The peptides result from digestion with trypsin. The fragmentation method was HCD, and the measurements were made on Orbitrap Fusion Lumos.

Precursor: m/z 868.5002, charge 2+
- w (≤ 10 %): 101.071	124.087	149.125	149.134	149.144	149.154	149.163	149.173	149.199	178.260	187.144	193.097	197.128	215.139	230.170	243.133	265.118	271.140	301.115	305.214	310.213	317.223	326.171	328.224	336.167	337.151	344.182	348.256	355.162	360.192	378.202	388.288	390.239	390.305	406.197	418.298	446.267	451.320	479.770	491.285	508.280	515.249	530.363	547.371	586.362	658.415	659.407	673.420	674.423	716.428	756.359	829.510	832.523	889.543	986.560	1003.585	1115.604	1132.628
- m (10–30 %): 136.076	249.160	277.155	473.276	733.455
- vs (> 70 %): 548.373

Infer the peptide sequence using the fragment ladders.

The precursor appears at m/z 868.5002 with charge 2+; its neutral mass is 1734.986 Da.

y series, reading in from the C-terminus, initial value water plus a proton (19.018):
y1 451.320: +432.302 = K(+304.21)
y2 548.373: +97.053 = P
y4 733.455: +185.082 = a gap that fits A + N, or G + Q (order open)
y5 832.523: +99.068 = V
y6 889.543: +57.020 = G
y7 1003.585: +114.042 = N
y8 1132.628: +129.043 = E
Beyond the last y ion, up to the whole peptide (MH+): 603.37 = a stretch of undetermined residues

The b ions, taken from the N-terminus, build up from a proton (1.007):
b2 277.155: +276.148 = a gap that fits L/I + Y (order open)
b3 390.239: +113.084 = L/I
b4 491.285: +101.046 = T

Between the cleavages of b 491.285 and y 1132.628, by the precursor mass: 113.09 = L/I

Sequence with mass gaps: {276.148}LTLENGV{185.082}PK[TMTpro]. L = Leu or Ile.

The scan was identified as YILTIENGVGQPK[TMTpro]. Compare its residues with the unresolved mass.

The gap of 276.148 is YI, calculated 276.147.
The gap of 185.082 is GQ, calculated 185.080.
Peptide mass: 1734.984 Da (calculated).

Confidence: near certain, 99%
What each peak is:
mz,ion
101.07,Imm-Q
136.08,Imm-Y
187.14,LT-CO internal
197.13,LT-H2O internal
215.14,LT internal
243.13,IE internal
249.16,a2
271.14,NGV internal
277.16,b2
301.12,ENG internal
305.21,intact tag
310.21,ILT-H2O internal
326.17,TIE-H2O internal
328.22,ILT internal
344.18,TIE internal
390.24,b3
451.32,y1
473.28,b4-H2O
491.29,b4
530.36,y2-H2O
548.37,y2
586.36,b5-H2O
659.41,y3-NH3
716.43,y4-NH3
733.46,y4
832.52,y5
889.54,y6
986.56,y7-NH3
1003.59,y7
1115.60,y8-NH3
1132.63,y8